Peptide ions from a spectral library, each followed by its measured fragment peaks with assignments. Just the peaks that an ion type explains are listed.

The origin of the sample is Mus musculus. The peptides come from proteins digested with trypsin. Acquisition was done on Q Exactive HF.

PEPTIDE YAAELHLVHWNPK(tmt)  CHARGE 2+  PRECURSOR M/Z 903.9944
(136.076 13.0)(Y immonium) (201.087 8.2)(internal-AE)
(207.113 9.2)(a2) (223.155 12.8)(internal-LH-CO)
(230.170 39.6)(cleaved tag) (235.108 22.5)(b2)
(237.134 8.1)(internal-VH) (251.150 22.5)(internal-LH)
(272.124 9.0)(internal-AAE) (306.144 11.0)(b3)
(324.145 6.8)(internal-HW) (350.218 12.0)(internal-HLV)
(364.234 9.1)(internal-LHL) (376.275 31.7)(y1)
(380.193 7.6)(internal-ELH) (385.208 5.6)(internal-AAEL)
(407.192 5.2)(a4) (423.214 5.1)(internal-VHW)
(435.187 7.7)(b4) (438.188 5.0)(internal-HWN)
(473.328 100.0)(y2) (570.344 6.3)(y3-NH3)
(587.371 18.1)(y3) (657.336 12.5)(a6)
(685.330 17.5)(b6) (770.420 5.4)(a7)
(773.450 11.1)(y4) (798.414 9.6)(b7)
(910.509 9.1)(y5)
Conf.: 0.99